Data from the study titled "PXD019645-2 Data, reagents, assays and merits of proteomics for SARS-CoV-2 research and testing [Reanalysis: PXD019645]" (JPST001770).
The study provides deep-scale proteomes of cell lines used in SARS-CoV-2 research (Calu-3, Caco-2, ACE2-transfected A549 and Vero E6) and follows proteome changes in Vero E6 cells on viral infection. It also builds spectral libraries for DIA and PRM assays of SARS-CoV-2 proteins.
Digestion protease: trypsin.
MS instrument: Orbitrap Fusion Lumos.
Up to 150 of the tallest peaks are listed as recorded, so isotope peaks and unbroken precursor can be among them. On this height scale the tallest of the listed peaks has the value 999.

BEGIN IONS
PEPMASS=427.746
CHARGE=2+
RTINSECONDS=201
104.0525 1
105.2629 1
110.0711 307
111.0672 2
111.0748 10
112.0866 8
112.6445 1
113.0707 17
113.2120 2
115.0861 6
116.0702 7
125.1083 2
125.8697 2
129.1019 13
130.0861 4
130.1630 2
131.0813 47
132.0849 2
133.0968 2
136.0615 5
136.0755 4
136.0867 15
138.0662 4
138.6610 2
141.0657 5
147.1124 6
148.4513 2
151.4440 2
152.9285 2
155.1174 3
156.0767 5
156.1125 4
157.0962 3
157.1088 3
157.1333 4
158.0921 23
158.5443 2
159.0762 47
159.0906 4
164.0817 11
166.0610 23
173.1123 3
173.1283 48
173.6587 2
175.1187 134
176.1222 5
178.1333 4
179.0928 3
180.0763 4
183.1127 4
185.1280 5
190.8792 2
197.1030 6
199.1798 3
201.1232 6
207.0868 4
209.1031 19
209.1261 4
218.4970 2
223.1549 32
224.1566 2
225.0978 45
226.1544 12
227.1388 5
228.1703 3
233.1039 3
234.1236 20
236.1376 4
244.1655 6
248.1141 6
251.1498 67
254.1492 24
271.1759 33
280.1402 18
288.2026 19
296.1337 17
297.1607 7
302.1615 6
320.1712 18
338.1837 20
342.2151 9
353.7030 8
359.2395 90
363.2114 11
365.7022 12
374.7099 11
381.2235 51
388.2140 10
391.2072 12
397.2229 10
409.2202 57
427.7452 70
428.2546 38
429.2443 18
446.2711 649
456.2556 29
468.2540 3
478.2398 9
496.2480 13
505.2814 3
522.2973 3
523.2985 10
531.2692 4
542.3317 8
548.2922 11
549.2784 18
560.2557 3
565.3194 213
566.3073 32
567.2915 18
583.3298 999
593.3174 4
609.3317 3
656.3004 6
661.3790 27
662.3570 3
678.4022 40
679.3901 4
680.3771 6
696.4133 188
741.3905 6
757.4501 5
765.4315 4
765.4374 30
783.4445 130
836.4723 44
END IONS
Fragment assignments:
- 110.0711: imm. H
- 111.0748: imm. H iso1
- 112.0866: imm. R-17
- 131.0813: a2
- 132.0849: a2 iso1
- 141.0657: b2-18
- 157.1088: y1-18
- 157.1333: internal-AI-28
- 158.0921: y1-17
- 159.0762: b2
- 173.1283: internal-SL-28
- 175.1187: y1
- 176.1222: y1 iso1
- 183.1127: internal-SL-18
- 185.1280: internal-AI
- 197.1030: internal-HS-28
- 201.1232: internal-SL
- 207.0868: internal-HS-18
- 223.1549: internal-LH-28
- 224.1566: internal-LH-28 iso1
- 225.0978: internal-HS
- 244.1655: a3
- 251.1498: internal-LH
- 254.1492: b3-18
- 271.1759: y2-17
- 288.2026: y2
- 296.1337: internal-HSA
- 320.1712: internal-SLH-18
- 338.1837: internal-SLH
- 342.2151: y3-17
- 359.2395: y3
- 381.2235: a4
- 391.2072: b4-18
- 409.2202: b4
- 427.7452: precursor^2
- 446.2711: y4
- 468.2540: a5
- 478.2398: b5-18
- 496.2480: b5
- 549.2784: b6-18
- 565.3194: y5-18
- 566.3073: y5-17
- 567.2915: b6
- 583.3298: y5
- 662.3570: b7-18
- 678.4022: y6-18
- 679.3901: y6-17
- 680.3771: b7
- 696.4133: y6
- 765.4374: y7-18
- 783.4445: y7
Candidates:
1. ASLHSAIR | very high, 99%
Chemical formula: C36H63N13O11 | Calculated mass: 853.4770 Da | Explained intensity: 86% | Neutral mass: 853.477 Da